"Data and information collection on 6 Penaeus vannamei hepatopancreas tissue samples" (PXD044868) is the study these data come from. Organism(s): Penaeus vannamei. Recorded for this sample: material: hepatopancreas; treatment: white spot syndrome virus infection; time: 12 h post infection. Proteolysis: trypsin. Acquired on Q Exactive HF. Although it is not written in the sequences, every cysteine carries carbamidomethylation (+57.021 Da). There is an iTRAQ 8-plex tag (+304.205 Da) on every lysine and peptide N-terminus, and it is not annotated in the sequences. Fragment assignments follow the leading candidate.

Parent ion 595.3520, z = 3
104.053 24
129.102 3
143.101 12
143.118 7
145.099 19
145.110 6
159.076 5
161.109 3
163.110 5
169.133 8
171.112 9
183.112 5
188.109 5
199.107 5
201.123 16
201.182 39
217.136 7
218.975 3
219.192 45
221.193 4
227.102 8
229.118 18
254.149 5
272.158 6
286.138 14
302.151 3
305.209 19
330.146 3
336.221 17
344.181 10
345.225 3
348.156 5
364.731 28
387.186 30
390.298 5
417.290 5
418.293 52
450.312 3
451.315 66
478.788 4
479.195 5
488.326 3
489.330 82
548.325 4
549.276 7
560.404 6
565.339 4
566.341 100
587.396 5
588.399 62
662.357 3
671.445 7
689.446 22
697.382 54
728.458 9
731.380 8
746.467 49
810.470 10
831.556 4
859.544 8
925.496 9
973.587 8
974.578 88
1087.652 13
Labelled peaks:
- 451.315: y1
- 566.341: y2
- 697.382: y3
- 810.470: y4
- 925.496: y5
- 418.293: b1
- 489.330: b2
- 588.399: b3
- 689.446: b4
- 746.467: b5
- 859.544: b6
- 974.578: b7
- 1087.652: b8
- 548.325: y2-H2O
- 728.458: b5-H2O
- 390.298: a1
- 560.404: a3
- 831.556: a6
- 143.118: int AV-CO
- 159.076: int TG
- 171.112: int AV
- 183.112: int VT-H2O
- 201.123: int VT
- 229.118: int LD
- 254.149: int AVT-H2O
- 272.158: int AVT
- 286.138: int GLD
- 387.186: int TGLD
- 104.053: imm M
- 305.209: cleaved tag
Match: LAVTGLDLMDK, confident, 99%
Formula: C65[13C]14H138N18[15N]2O23S
Monoisotopic mass: 1783.0375 Da
Mass error: -1.9 ppm
Bonds covered: 10 of 10
Protein match: Fibronectin type-III domain-containing protein (C7M84_009145, A0A3R7PHX2)
Location: 2172-2182
Cleavage: one end was not made by the enzyme
Residues whose order the peaks leave open: none